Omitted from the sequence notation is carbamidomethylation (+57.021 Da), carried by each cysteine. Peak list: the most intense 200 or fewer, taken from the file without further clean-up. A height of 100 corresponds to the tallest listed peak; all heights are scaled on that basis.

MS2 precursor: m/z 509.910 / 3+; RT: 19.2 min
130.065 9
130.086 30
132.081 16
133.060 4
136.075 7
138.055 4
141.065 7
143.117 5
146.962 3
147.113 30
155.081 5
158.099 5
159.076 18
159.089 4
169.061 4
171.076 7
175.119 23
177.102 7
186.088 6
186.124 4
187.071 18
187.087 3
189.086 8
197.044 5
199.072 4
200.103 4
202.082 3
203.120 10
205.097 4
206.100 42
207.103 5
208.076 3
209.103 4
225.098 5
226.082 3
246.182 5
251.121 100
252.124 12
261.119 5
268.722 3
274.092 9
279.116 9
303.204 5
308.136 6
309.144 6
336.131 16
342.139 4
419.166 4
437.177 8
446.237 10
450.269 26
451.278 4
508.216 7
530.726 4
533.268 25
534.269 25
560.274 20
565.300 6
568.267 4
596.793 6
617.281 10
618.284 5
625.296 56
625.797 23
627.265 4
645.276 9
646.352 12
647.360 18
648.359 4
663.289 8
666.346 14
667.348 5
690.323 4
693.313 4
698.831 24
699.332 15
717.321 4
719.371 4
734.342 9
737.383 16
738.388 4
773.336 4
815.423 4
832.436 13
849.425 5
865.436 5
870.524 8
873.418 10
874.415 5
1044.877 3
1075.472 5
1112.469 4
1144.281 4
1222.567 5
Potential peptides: {"ESHTAHQATDFGVK": "99%"}
PTMs: none
Formula: C65H98N20O23
Monoisotopic mass: 1526.7114 Da
Backbone bonds with an ion: 8 of 13
Precursor neutral mass: 1526.708 Da
Peak annotations:
mz,ion
130.086,y1-NH3
147.113,y1
189.086,a2
199.072,b2-H2O
246.182,y2
303.204,y3
336.131,b3-H2O
437.177,b4-H2O
450.269,y4
508.216,b5-H2O
530.726,b10-H2O++
565.300,y5
645.276,b6-H2O
663.289,b6
666.346,y6
667.348,y6 isotope
719.371,y7-H2O
737.383,y7
738.388,y7 isotope
773.336,b7-H2O
865.436,y8

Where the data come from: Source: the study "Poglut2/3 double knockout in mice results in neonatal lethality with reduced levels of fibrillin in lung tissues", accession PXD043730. The sample was taken from Mus musculus. Proteolysis: trypsin. Setup: Q Exactive, HCD.